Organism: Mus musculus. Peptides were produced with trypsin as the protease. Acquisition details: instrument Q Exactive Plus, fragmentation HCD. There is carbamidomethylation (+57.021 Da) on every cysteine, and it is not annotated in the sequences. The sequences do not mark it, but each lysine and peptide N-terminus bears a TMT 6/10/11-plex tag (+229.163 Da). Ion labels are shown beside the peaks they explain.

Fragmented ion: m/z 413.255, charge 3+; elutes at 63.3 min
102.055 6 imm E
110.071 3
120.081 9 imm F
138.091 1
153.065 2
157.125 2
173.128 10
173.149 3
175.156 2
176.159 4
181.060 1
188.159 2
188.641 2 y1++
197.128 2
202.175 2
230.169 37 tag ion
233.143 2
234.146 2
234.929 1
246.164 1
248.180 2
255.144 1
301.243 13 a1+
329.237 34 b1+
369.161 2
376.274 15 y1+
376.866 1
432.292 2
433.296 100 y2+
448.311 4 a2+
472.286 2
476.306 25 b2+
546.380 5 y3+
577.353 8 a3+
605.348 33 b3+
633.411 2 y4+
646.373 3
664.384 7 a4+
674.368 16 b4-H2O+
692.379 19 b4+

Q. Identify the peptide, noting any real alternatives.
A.
1. VFESIGK [0.99]

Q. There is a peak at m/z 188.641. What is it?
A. For m/z 188.641, the assignment is y1++: the last residue (K), charge 2+.

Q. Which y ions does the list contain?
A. y1, y2, y3 and y4.

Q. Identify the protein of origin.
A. Prohibitin 1 (Phb1, P67778), residues 5 to 11 (other genes whose proteins hold it: 1).